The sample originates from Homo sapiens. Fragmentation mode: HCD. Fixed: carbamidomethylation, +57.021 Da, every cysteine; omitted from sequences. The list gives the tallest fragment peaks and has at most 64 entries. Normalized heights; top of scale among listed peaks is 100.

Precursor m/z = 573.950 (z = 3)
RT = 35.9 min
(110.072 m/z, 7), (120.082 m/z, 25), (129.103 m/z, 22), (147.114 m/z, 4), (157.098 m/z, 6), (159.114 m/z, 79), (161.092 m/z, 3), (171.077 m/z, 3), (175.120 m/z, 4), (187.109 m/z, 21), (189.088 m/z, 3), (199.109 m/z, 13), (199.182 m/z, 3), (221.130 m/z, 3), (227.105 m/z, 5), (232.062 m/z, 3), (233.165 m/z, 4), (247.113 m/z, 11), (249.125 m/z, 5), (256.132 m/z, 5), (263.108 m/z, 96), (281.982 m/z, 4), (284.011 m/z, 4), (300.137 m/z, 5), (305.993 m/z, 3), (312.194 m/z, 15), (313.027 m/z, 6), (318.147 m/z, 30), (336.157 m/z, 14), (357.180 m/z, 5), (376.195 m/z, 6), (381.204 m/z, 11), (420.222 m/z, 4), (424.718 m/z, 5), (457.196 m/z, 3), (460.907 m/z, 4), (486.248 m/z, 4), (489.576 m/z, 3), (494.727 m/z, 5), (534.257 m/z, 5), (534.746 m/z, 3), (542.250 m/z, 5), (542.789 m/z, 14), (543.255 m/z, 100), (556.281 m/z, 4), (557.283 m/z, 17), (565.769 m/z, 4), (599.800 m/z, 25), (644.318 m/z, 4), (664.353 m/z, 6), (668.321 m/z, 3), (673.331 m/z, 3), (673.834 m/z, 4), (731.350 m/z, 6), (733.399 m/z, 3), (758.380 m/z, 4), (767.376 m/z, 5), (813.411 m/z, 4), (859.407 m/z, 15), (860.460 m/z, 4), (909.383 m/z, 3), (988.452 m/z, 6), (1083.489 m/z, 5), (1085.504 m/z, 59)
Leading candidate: SVSTFLPEQSSHGTSR - 0.90
PTMs: none; Elemental formula: C72H114N22O27; Intensity explained: 64%; Taxon: Homo sapiens; Order not fixed by the main ion series: S1-V2, S3-T4, G13-S15
Identified fragments: 110.072 Imm-H; 120.082 Imm-F; 159.114 a2; 161.092 internal ST-CO; 171.077 internal ST-H2O; 175.120 y1; 187.109 b2; 189.088 internal ST; 199.109 internal PE-CO; 221.130 internal TF-CO; 227.105 internal PE; 249.125 internal TF; 256.132 b3-H2O; 318.147 internal STF-H2O; 336.157 internal STF; 357.180 b4-H2O; 420.222 y4; 494.727 y9²⁺; 534.257 y10-H2O²⁺; 534.746 y10-NH3²⁺; 543.255 y10²⁺; 557.283 y5; 599.800 y11²⁺; 644.318 y6; 673.331 y12²⁺; 673.834 y12²⁺ isotope; 731.350 y7; 767.376 y14²⁺; 859.407 y8; 988.452 y9; 1085.504 y10